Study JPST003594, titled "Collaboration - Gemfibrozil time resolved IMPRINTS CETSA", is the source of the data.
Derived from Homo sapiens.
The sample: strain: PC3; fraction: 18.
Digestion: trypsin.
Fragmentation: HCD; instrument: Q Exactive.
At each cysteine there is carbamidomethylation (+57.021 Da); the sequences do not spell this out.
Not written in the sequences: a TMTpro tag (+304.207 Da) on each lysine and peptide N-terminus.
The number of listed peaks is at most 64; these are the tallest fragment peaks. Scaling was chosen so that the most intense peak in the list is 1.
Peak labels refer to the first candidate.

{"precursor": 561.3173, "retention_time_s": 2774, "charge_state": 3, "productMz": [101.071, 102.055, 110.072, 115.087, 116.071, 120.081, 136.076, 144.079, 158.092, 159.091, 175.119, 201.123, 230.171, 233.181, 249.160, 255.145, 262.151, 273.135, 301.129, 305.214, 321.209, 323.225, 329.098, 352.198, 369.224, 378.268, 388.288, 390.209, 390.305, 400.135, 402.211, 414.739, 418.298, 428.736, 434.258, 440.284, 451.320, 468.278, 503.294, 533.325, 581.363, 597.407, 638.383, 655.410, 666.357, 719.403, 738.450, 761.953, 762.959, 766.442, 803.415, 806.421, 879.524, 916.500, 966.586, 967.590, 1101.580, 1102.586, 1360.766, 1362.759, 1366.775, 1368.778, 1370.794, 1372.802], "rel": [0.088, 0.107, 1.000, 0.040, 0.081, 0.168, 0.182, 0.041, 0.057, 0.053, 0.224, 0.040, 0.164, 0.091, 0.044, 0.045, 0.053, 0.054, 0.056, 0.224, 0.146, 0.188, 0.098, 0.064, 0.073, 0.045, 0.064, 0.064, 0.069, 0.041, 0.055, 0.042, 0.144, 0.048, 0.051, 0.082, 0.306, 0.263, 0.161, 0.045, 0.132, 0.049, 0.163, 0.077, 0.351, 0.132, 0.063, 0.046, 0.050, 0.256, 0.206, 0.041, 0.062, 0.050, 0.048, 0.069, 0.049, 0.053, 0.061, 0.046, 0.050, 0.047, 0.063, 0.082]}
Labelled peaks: 175.119 -> y1; 262.151 -> y2; 390.209 -> y3; 503.294 -> y4; 666.357 -> y5; 803.415 -> y6; 402.211 -> y6++; 916.500 -> y7; 1101.580 -> y9; 468.278 -> b1; 581.363 -> b2; 638.383 -> b3; 766.442 -> b4; 879.524 -> b5; 158.092 -> y1-NH3; 440.284 -> a1; 738.450 -> a4; 273.135 -> int HY-CO; 301.129 -> int HY; 101.071 -> Imm-Q; 110.072 -> Imm-H; 136.076 -> Imm-Y; 305.214 -> intact tag; 1102.586 -> y9 isotope
Possible peptides:
#1 YLGQLHYLQSR (prob. 99%)
Molecular formula: C71[13C]7H121N19[15N]2O20
Theoretical neutral mass: 1680.9272 Da
Cleavages seen: 10 of 10
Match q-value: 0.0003
Protein: Tyrosine-protein phosphatase non-receptor type 23 (PTPN23, Q9H3S7)
Residues: 71-81
Protein's organism: Homo sapiens
Stretches of unproven order: none